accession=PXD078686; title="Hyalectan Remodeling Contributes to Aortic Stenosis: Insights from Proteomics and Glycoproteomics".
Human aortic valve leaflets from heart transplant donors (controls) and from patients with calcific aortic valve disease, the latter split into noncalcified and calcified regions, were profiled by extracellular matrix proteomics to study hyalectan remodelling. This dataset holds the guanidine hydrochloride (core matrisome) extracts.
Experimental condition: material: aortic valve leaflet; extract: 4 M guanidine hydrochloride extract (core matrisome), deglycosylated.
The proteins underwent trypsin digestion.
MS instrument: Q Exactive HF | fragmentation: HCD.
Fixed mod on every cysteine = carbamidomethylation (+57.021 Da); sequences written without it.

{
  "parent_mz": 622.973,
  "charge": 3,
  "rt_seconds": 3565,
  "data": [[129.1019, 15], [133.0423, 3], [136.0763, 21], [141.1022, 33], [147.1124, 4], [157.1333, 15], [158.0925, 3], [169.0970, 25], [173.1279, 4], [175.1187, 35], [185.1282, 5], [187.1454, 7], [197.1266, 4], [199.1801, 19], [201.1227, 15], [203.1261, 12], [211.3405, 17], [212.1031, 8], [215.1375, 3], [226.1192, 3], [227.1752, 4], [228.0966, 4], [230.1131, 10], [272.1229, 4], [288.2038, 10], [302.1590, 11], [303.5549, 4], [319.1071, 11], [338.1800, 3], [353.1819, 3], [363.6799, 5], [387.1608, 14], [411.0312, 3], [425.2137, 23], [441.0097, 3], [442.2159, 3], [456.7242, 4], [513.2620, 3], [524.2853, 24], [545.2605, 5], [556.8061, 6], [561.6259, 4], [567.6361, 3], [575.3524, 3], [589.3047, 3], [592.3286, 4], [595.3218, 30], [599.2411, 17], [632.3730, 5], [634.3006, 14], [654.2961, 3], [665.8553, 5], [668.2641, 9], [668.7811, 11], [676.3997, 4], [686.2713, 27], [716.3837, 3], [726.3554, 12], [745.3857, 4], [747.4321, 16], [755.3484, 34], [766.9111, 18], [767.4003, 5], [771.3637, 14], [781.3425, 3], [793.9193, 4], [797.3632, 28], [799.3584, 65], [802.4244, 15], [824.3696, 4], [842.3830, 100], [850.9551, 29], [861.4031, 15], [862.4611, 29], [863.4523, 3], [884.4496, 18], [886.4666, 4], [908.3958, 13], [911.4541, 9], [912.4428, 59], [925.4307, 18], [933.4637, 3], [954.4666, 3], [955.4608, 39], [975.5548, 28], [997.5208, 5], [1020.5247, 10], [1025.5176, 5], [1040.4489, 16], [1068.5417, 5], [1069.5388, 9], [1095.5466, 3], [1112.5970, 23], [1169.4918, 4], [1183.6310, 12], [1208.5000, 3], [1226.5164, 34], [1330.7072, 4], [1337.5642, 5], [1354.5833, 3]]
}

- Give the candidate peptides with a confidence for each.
  DRDPN[Deamidated]SLLISCAVSYR [98%]

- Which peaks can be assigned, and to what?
  133.0423 -> Imm-C(cam), 136.0763 -> Imm-Y, 158.0925 -> y1-NH3, 173.1279 -> internal-SL-CO, 175.1187 -> y1, 199.1801 -> internal-LL-CO, 201.1227 -> internal-SL, 227.1752 -> internal-LL, 319.1071 -> internal-SCA, 338.1800 -> y2, 387.1608 -> b3, 425.2137 -> y3, 456.7242 -> b8^2, 513.2620 -> b9^2, 524.2853 -> y4, 595.3218 -> y5, 599.2411 -> b5, 668.2641 -> b6-H2O, 686.2713 -> b6, 755.3484 -> y6, 771.3637 -> a7, 781.3425 -> b7-H2O, 799.3584 -> b7, 824.3696 -> y7-H2O, 842.3830 -> y7, 884.4496 -> a8, 912.4428 -> b8, 955.4608 -> y8, 1025.5176 -> b9, 1068.5417 -> y9, 1095.5466 -> b10-NH3

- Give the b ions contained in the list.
  b3, b5, b6, b7, b8 and b9.

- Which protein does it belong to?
  Tenascin-X (TNXB, P22105), residues 4172 to 4187.

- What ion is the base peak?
  It is y7 at m/z 842.3830: the last 7 residues (SCAVSYR), charge 1+.

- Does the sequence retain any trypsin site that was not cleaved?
  The missed-cleavage count is 1, with no cut after R2.